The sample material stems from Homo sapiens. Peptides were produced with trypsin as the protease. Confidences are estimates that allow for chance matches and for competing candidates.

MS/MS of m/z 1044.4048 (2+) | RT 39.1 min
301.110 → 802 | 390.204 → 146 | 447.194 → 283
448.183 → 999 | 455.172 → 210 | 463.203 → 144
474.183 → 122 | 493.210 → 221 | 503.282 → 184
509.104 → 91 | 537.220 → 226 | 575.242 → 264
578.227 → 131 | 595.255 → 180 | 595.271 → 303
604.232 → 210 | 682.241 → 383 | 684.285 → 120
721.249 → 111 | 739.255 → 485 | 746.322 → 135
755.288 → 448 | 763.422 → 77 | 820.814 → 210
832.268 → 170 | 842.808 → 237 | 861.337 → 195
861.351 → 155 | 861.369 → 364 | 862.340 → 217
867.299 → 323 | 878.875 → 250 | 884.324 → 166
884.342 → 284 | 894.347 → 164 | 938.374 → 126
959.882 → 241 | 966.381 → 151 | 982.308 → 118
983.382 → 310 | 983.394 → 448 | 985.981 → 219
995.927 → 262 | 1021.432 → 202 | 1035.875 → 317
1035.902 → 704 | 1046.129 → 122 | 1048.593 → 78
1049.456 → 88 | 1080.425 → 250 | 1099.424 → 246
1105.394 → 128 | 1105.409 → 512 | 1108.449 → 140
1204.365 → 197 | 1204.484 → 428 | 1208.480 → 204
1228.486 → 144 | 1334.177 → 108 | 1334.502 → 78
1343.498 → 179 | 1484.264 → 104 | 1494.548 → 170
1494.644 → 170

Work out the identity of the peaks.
{"390.204": "y3", "503.282": "y4", "746.322": "y5", "861.337": "y6", "1105.409": "y8", "1204.484": "y9", "820.814": "y12^2", "894.347": "y13^2", "301.110": "b3", "448.183": "b4", "595.255": "b5", "755.288": "b6", "884.324": "b7", "983.394": "b8", "578.227": "b5-NH3", "867.299": "b7-NH3", "966.381": "b8-NH3", "1080.425": "b9-H2O", "1035.875": "p-NH3^2", "455.172": "int. FFC[Carbamidomethyl]"}

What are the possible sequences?
GNEFFC[Carbamidomethyl]EVDEDY[Phospho]IQDK
Estimated confidence: almost certain
Competing matches: none close

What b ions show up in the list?
b3, b4, b5, b6, b7 and b8.

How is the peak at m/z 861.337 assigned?
The peak at m/z 861.337 is the ion y6, which here means the last 6 residues (DYIQDK), charge 1+.